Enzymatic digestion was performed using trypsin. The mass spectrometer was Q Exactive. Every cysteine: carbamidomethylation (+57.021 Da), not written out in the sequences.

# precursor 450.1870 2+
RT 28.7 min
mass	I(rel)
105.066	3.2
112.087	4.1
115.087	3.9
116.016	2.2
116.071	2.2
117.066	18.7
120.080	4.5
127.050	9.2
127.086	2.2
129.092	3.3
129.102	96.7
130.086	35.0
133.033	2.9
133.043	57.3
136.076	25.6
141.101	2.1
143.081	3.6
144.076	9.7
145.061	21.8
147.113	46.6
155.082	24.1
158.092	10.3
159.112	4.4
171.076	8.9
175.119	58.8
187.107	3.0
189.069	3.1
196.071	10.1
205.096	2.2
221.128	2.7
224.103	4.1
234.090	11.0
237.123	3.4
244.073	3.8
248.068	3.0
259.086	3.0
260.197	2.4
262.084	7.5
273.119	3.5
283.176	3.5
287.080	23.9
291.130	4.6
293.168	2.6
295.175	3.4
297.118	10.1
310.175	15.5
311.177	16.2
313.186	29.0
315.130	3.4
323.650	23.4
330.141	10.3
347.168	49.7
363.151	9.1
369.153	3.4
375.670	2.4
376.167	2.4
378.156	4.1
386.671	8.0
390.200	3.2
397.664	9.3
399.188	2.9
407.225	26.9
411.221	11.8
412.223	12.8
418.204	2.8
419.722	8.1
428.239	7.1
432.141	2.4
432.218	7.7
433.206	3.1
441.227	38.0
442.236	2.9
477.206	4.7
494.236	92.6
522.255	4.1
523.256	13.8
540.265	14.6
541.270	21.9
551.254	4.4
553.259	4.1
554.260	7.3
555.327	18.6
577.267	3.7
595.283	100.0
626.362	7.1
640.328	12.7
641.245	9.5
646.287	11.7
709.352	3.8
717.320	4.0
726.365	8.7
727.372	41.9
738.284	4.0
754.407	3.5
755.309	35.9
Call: GSCTFGDR - 98%
Theoretical neutral mass: 898.3603 Da
Matched intensity: 39%
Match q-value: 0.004
Order not fixed by the main ion series: G1-S2, G6-D7
Fragment ions: y5 595.283 | y4 494.236 | y1 175.119 | Imm-C(cam) 133.043 | y3 347.168 | y6 755.309 | b3-H2O 287.080 | b2 145.061 | a2 117.066 | y1-NH3 158.092 | y3-NH3 330.141 | b2-H2O 127.050 | y4-NH3 477.206 | Imm-F 120.080 | Imm-R-NH3 112.087 | y6^2 378.156 | y6-NH3 738.284 | y5-H2O 577.267 | y2-NH3 273.119 | y6-H2O^2 369.153